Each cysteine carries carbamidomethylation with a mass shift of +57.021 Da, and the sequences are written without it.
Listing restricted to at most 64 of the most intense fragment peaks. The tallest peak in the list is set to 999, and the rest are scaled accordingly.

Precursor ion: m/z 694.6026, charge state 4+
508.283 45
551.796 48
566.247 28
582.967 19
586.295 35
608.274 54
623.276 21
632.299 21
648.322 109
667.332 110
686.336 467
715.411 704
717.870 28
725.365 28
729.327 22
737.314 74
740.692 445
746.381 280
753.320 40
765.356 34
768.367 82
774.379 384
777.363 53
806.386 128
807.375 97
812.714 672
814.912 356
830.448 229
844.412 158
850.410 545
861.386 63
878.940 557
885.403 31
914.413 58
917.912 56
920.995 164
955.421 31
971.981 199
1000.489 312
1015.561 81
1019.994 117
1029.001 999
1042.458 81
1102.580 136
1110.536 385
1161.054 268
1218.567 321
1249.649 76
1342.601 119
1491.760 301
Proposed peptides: {"IIIDTYGGWGAHGGGAFSGKDPTKVDR": "99%"}
Precursor error: +1.3 ppm | Explained intensity: 83% | Backbone bonds with an ion: 15 of 26 | Precursor neutral mass: 2774.381 Da
Marked peaks: 508.283 y9(2+) | 551.796 y10(2+) | 586.295 y18(3+) | 648.322 y19(3+) | 667.332 y20(3+) | 686.336 y21(3+) | 715.411 y6 | 717.870 y14(2+) | 740.692 y22(3+) | 746.381 y15(2+) | 774.379 y23(3+) | 812.714 y24(3+) | 814.912 y16(2+) | 850.410 y25(3+) | 878.940 y18(2+) | 971.981 y19(2+) | 1000.489 y20(2+) | 1015.561 y9 | 1019.994 y21-18(2+) | 1029.001 y21(2+) | 1102.580 y10 | 1110.536 y22(2+) | 1161.054 y23(2+) | 1218.567 y24(2+) | 1249.649 y11 | 1491.760 y15

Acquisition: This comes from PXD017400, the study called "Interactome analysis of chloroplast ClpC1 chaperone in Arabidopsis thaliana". The analysed material came from Arabidopsis thaliana. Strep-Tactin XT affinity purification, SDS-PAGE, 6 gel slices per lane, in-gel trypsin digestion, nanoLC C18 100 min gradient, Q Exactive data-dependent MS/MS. Conditions of this sample: material: rosette leaf, StrepTactin affinity eluate. Proteolytic enzyme: trypsin. MS instrument: Q Exactive.